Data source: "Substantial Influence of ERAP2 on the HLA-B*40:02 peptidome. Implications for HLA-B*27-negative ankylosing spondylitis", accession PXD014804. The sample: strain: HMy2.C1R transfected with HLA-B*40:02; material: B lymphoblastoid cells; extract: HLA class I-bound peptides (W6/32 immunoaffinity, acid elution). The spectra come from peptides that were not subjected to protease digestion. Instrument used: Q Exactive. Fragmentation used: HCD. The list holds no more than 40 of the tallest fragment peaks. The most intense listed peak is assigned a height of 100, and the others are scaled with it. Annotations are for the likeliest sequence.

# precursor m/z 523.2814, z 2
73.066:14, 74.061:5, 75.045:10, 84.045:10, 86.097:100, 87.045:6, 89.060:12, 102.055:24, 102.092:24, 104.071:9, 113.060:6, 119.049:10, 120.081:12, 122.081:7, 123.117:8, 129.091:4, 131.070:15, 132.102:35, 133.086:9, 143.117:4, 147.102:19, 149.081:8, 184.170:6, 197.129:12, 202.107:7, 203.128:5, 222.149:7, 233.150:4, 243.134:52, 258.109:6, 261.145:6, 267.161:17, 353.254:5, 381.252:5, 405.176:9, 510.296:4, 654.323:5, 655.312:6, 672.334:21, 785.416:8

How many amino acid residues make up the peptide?
It has 9 residues.

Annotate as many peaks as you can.
- y1 +L, 132.102
- y2 +E, 261.145
- b2 +QE, 258.109
- b3 +F, 405.176
- b6 +PLG, 672.334
- b7 +I, 785.416
- y2-H2O, 243.134
- b6-H2O, 654.323
- b6-NH3, 655.312
- int PLGI, 381.252
- int PLGIE, 510.296
- immonium E-H2O, 84.045
- immonium L/I, 86.097
- immonium E, 102.055
- immonium F, 120.081

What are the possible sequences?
{"QEFPLGIEL": "secure"}